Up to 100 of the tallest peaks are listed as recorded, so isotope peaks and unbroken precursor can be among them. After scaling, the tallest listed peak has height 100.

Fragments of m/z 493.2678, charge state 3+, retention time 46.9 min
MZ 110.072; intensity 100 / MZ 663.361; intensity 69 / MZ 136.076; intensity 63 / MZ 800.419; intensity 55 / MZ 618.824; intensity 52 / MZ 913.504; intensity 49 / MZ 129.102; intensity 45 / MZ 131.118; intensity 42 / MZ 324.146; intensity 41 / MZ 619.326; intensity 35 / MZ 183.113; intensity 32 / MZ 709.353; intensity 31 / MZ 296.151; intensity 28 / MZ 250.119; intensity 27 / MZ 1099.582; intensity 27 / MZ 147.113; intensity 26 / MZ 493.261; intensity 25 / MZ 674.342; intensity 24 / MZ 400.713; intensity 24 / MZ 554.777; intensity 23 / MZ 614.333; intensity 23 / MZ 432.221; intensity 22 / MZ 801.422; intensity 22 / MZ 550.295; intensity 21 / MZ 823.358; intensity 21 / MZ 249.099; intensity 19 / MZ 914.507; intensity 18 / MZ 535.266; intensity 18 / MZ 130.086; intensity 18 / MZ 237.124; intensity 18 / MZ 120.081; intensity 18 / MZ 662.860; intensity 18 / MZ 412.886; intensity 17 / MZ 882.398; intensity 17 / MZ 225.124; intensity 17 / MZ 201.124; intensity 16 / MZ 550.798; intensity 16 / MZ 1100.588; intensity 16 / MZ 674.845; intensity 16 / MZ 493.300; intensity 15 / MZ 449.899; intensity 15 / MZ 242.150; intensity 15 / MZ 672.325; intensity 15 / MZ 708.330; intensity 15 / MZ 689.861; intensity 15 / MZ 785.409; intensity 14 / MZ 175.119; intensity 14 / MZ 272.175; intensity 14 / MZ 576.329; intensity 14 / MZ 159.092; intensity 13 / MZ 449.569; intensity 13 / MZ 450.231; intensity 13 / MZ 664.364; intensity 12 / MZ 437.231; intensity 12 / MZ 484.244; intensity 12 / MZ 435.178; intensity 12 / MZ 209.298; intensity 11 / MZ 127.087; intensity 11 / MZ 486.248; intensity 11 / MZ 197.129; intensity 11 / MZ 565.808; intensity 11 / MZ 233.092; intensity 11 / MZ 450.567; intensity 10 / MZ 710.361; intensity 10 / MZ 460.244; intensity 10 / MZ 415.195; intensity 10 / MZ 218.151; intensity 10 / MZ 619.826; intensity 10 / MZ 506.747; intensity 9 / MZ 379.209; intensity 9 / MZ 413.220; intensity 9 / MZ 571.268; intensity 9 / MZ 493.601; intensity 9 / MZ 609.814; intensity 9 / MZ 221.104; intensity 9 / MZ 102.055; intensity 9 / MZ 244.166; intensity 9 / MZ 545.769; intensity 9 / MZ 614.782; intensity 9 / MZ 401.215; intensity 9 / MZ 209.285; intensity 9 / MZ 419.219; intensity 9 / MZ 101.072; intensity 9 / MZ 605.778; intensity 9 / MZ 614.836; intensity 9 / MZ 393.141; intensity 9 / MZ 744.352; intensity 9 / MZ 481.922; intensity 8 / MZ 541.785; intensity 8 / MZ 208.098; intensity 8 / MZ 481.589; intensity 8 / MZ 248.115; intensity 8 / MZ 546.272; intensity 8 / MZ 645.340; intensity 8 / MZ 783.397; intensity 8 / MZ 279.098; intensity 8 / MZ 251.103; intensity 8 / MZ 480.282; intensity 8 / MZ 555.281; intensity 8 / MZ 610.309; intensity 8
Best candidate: LQHWIHSC[Carbamidomethyl]LRK - very high
PTMs: carbamidomethylation on C8 | Elemental formula: C66H104N22O15S | Calculated monoisotopic mass: 1476.7772 Da | Intensity explained: 45% | Backbone bonds with an ion: 7 of 10 | Source protein: 1-phosphatidylinositol 4,5-bisphosphate phosphodiesterase delta-1 (PLCD1, P51178) | Residues: 141-151 | Taxon: Homo sapiens | Measured neutral mass: 1476.782 Da | Order taken from the database: L1-Q2, C8-R10
Peaks accounted for: y1+ at 147.113 | y4+ at 576.329 | y5+ at 663.361 | y6+ at 800.419 | y6++ at 400.713 | y7+ at 913.504 | y8+ at 1099.582 | y8++ at 550.295 | y9++ at 618.824 | y9+++ at 412.886 | b2+ at 242.150 | b3+ at 379.209 | y1-H2O+ at 129.102 | y1-NH3+ at 130.086 | y6-NH3+ at 783.397 | y8-NH3++ at 541.785 | y9-H2O++ at 609.814 | y10-NH3++ at 674.342 | b2-NH3+ at 225.124 | internal HWI at 437.231 | Q immonium at 101.072 | H immonium at 110.072 | W immonium at 159.092 | y6++ M+1 at 401.215 | y9+++ M+1 at 413.220 | y8++ M+1 at 550.798 | y9++ M+1 at 619.326 | y9++ M+2 at 619.826 | y5+ M+1 at 664.364 | y10-NH3++ M+1 at 674.845 | y6+ M+1 at 801.422 | y7+ M+1 at 914.507 | y8+ M+1 at 1100.588

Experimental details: The sample was prepared from Homo sapiens. The sample: material: stimulated saliva; extract: LysC and trypsin digest; method: nano-LC C18 reversed phase, Q Exactive HF, top12 DDA HCD. Proteins were proteolysed with trypsin. The data were collected using HCD fragmentation.